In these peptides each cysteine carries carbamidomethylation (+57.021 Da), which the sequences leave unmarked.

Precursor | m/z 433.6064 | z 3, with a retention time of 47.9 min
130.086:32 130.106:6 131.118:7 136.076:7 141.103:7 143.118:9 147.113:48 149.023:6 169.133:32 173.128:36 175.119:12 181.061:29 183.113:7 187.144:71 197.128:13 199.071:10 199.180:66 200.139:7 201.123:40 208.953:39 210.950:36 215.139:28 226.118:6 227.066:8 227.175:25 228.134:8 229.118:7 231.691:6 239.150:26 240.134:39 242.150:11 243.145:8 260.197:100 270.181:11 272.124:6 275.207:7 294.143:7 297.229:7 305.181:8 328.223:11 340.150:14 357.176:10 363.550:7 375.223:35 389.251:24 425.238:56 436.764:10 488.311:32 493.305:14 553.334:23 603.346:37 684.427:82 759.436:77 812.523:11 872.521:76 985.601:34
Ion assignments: {"147.113": "y1 +K", "275.207": "y2 +K", "389.251": "y3 +N", "603.346": "y5 +DV", "759.436": "y6 +K[+27.9949]", "872.521": "y7 +I", "436.764": "y7^2", "985.601": "y8 +L", "493.305": "y8^2", "201.123": "b2 +VT", "130.086": "y1-17", "183.113": "b2-18", "173.128": "a2", "328.223": "int(TLL)"}
Top hit: VTLLIK[+27.9949]DVNKK 90%
Modifications: formylation on K6; Chemical formula: C59H107N15O17; Theoretical neutral mass: 1297.7969 Da; Error: +0.3 ppm; Share of listed intensity explained: 33%; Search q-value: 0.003; Species: Mus musculus; Observed mass: 1297.797 Da; Order taken from the database: V1-T2, D7-V8

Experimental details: Taxon: Mus musculus. Conditions of this sample: material: soleus muscle fiber sarcoplasm, laser-microdissected; extract: tryptic digest. Proteins were subjected to digestion with trypsin. Spectra from Q Exactive.